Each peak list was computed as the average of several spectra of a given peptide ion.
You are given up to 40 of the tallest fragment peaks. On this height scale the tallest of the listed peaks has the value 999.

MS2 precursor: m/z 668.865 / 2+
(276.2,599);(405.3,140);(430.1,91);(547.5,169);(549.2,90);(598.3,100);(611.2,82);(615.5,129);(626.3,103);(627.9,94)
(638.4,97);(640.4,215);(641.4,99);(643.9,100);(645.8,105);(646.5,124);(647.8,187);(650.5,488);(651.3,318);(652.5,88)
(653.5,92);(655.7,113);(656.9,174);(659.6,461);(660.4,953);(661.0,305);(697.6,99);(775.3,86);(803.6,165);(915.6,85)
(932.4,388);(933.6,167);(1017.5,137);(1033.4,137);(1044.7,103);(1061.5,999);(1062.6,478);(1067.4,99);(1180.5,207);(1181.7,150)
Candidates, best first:
1. RISALVYEETR (prob. 99%)
Modified residues: none | Formula: C58H97N17O19 | Theoretical neutral mass: 1335.7147 Da | Share of listed intensity explained: 48% | Backbone bonds with an ion: 6 of 10 | Protein: Histone H4 (hhf1, P09322) | Protein positions: 46-56 | Taxon: Schizosaccharomyces pombe | Residues whose order the peaks leave open: S3-V6, T10-R11
Interpreted peaks: 276.2: y2; 405.3: y3; 640.4: b6; 641.4: b6 isotope; 659.6: prec-H2O++; 803.6: b7; 915.6: b8-NH3; 932.4: b8; 933.6: b8 isotope; 1061.5: b9; 1062.6: b9 isotope; 1067.4: y9; 1180.5: y10; 1181.7: y10 isotope

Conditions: Organism of origin: Schizosaccharomyces pombe. Fragmentation by CID. Expect fragment mass errors of up to 0.5 m/z.